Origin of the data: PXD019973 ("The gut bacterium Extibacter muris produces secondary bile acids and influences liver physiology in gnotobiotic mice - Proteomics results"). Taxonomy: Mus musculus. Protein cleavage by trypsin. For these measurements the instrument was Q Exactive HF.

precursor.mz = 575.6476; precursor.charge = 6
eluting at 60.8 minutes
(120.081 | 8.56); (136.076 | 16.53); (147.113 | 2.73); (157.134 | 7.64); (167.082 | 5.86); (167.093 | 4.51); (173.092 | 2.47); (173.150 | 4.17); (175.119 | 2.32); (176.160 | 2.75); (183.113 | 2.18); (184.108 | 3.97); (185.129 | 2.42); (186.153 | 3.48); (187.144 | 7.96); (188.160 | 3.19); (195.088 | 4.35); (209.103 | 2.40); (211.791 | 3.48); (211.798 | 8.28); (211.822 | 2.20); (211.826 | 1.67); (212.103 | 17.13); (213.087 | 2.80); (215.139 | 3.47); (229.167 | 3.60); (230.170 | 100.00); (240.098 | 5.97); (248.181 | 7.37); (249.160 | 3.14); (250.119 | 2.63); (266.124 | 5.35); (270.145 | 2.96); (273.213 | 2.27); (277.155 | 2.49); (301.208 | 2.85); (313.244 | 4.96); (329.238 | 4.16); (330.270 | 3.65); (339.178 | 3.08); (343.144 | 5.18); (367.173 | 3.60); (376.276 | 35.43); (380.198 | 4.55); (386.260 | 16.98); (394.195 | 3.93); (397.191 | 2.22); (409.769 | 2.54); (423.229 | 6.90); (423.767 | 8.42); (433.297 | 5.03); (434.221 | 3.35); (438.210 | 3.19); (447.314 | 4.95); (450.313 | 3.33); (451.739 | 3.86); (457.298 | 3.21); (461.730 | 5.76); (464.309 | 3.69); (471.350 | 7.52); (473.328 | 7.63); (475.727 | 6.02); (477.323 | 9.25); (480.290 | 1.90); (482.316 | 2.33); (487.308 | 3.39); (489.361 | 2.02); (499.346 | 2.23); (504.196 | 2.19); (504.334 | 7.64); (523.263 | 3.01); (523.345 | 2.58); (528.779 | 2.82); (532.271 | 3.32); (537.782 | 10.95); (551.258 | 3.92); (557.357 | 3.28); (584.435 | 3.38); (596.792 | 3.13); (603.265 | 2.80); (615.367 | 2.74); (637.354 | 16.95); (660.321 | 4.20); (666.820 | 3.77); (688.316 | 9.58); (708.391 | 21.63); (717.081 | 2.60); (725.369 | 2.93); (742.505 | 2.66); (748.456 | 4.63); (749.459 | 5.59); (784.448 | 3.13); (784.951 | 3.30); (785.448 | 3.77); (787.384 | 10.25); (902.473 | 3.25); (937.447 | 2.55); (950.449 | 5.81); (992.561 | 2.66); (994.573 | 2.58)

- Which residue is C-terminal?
  K, lysine.

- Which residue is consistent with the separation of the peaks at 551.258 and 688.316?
  The spacing of 137.058 matches histidine (H), whose residue mass is 137.059.

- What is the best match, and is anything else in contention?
  - ALNDHHVYLEGTLLK(+229.16)PNMVTAGHAC(+57.02)TK(+229.16) 0.90

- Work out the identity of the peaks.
  136.076 [immonium Y], 157.134 [a2], 185.129 [b2], 230.170 [whole tag], 266.124 [int. AGH], 343.144 [int. PNM], 367.173 [int. TAGH], 376.276 [y1], 394.195 [b7++], 423.229 [y5++], 451.739 [y6++], 475.727 [b8++], 477.323 [y2], 504.196 [int. NDHH], 523.263 [b9-H2O++], 528.779 [y8-H2O++], 532.271 [b9++], 537.782 [y8++], 551.258 [b5], 584.435 [int. LLK(+229.16)], 596.792 [b10++], 637.354 [y3], 660.321 [a6], 666.820 [b12-H2O++], 688.316 [b6], 708.391 [y4], 787.384 [b7], 902.473 [y6], 950.449 [b8]

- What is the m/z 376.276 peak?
  At m/z 376.276: y1, corresponding to the last residue (K), charge 1+.

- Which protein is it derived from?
  Fructose-bisphosphate aldolase B (Aldob, Q91Y97), residues 216 to 242.

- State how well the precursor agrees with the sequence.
  The m/z calculates to 575.6433, so the error is +7.5 ppm.

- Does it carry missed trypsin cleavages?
  There are none.